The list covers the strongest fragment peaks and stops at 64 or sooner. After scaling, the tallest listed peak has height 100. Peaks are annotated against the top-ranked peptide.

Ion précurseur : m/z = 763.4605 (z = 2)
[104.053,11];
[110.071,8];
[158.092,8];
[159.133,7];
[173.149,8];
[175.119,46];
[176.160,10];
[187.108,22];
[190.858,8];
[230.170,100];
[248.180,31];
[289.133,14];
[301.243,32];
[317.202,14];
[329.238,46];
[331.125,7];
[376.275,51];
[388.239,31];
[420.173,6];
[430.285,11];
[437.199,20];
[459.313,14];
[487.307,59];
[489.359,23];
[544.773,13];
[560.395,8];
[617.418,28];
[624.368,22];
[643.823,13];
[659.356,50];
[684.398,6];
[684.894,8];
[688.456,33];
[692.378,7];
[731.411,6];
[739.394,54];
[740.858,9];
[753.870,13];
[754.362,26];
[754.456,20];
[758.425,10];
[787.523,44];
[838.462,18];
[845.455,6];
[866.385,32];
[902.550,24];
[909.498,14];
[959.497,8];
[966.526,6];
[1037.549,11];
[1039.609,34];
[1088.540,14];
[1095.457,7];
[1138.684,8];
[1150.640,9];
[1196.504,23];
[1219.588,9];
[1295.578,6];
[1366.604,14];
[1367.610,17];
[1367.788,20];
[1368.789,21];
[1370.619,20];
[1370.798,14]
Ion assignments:
  376.28 y1
  489.36 y2
  560.40 y3
  617.42 y4
  688.46 y5
  787.52 y6
  902.55 y7
  1039.61 y8
  1138.68 y9
  317.20 b1
  388.24 b2
  487.31 b3
  624.37 b4
  739.39 b5
  838.46 b6
  909.50 b7
  966.53 b8
  1037.55 b9
  1150.64 b10
  459.31 a3
  754.46 prec-H2O^2+
  110.07 imm H
  230.17 tag ion
Top hit: (tmt)-SAVHDVAGALK(tmt) (99%)
Matched intensity: 49% | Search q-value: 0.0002 | Protein match: Alanine--tRNA ligase (alaS, A0ABX6NMT4) | Protein positions: 721-731 | Organism: Oceanidesulfovibrio marinus | Measured neutral mass: 1524.906 Da | Residues the ladder does not order: none
Probably mixed in: (tmt)-VTNDVSNEMMR [z=2] - y1 175.12, b2 430.29, y3 437.20, b4 659.36, b5 758.43, b6 845.46, y7 866.39, b7 959.50, b8 1088.54, y9 1095.46, y10 1196.50, b9 1219.59

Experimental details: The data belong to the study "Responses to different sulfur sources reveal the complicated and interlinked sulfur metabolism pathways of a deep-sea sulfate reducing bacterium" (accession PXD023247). Organism(s): Oceanidesulfovibrio marinus. Digestion of the proteins employed trypsin. Fragmentation was carried out by HCD, with Q Exactive Plus as the instrument.